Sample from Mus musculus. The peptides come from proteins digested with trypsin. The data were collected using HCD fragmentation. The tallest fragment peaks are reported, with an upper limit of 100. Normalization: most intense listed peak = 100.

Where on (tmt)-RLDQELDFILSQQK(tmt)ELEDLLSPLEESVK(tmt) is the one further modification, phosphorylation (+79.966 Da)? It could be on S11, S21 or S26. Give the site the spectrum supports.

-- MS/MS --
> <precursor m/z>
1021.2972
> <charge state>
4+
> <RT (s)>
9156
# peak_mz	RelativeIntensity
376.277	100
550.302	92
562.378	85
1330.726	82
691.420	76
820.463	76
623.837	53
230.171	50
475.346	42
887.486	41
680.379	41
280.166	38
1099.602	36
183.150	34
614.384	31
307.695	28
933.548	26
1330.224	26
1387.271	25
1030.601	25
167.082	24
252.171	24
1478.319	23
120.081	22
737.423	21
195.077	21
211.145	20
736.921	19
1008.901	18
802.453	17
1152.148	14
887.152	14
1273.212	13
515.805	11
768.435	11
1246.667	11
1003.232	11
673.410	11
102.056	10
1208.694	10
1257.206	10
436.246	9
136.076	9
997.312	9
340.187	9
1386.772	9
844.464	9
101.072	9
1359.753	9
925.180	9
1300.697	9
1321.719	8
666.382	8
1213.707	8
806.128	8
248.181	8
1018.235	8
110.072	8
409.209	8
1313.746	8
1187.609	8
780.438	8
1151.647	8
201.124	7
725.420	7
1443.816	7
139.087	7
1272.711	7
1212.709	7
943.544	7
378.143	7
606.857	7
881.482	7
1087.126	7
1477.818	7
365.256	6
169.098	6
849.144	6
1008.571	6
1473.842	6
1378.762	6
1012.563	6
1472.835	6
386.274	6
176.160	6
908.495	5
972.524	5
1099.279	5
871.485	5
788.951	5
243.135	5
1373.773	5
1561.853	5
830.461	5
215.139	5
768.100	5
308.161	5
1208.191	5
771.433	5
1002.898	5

The modification must be on S21, not on S26, to fit y3 at 562.378, y4 at 691.420 and y5 at 820.463. The observation of b18^3 at 887.152, b18^2 at 1330.224 and b19^2 at 1386.772 is consistent with S21 and inconsistent with S11. Site = S21; peptide = (tmt)-RLDQELDFILSQQK(tmt)ELEDLLS(ph)PLEESVK(tmt).

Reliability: probable, 90%
Interpreted peaks:
mz,ion
101.072,immonium Q
102.056,immonium E
120.081,immonium F
183.150,int(PL-CO)
201.124,int(LS)
211.145,int(PL)
215.139,int(EL-CO)
230.171,cleaved tag
243.135,int(EL)
307.695,b3^2
340.187,int(PLE)
376.277,y1
378.143,int(LS(ph)P)
386.274,b1
436.246,b5^2
475.346,y2
515.805,y7^2
550.302,b7^2
562.378,y3
606.857,y9-H3PO4^2
614.384,b3
623.837,b8^2
673.410,y4-H2O
680.379,b9^2
691.420,y4
725.420,b4-NH3
736.921,b10^2
737.423,b10^2 iso1
768.100,b15^3
768.435,b15^3 iso1
771.433,b11-H2O^2
780.438,b11^2
802.453,y5-H2O
820.463,y5
844.464,b12^2
871.485,b5
887.152,b18^3
887.486,b18^3 iso1
908.495,b13^2
933.548,y6
1030.601,y7
1087.126,b14^2
1099.602,b7
1151.647,b15^2
1152.148,b15^2 iso1
1208.191,b16^2
1208.694,b16^2 iso1
1212.709,y9-H3PO4
1213.707,y9-H3PO4 iso1
1246.667,b8
1272.711,b17^2
1273.212,b17^2 iso1
1321.719,b18-NH3^2
1330.224,b18^2
1359.753,b9
1386.772,b19^2
1387.271,b19^2 iso1
1472.835,b10
1473.842,b10 iso1
1477.818,b21-H3PO4^2